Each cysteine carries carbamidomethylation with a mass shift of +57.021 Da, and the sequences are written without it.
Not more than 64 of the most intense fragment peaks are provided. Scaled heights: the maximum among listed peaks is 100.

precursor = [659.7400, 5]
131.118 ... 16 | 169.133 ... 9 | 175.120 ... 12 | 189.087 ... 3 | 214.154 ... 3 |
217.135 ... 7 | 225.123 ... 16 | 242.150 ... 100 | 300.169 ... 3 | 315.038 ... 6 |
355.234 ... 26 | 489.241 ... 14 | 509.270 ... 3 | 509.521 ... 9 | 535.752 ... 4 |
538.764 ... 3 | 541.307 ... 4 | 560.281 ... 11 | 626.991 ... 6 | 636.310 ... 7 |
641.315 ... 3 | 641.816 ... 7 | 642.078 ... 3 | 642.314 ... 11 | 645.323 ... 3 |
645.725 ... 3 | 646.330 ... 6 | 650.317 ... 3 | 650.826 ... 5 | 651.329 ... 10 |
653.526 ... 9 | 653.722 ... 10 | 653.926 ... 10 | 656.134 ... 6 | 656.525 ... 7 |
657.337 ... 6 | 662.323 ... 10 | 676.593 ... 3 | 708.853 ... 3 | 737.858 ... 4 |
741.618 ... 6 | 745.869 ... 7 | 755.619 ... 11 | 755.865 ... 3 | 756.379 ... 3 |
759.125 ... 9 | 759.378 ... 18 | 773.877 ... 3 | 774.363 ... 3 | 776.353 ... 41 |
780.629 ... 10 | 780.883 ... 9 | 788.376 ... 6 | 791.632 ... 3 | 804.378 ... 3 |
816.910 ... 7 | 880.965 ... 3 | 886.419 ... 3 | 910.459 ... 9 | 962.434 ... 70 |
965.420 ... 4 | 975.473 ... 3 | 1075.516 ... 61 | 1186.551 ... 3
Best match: VVYRASGPDGATGRGQRIHLQLWDTAGQER
Conf.: 60%
Measured neutral mass: 3293.664 Da
Interpreted peaks:
ion	m/z
y1	175.120
internal LQL	355.234
y4	489.241
y5	560.281
y11-NH3++	650.317
p-H2O^5	656.134
y7	776.353
y8	962.434
y9	1075.516
y10-NH3	1186.551

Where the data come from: Sampled organism(s): Homo sapiens. The protein sample was treated with trypsin for digestion. The experiment used HCD for fragmentation.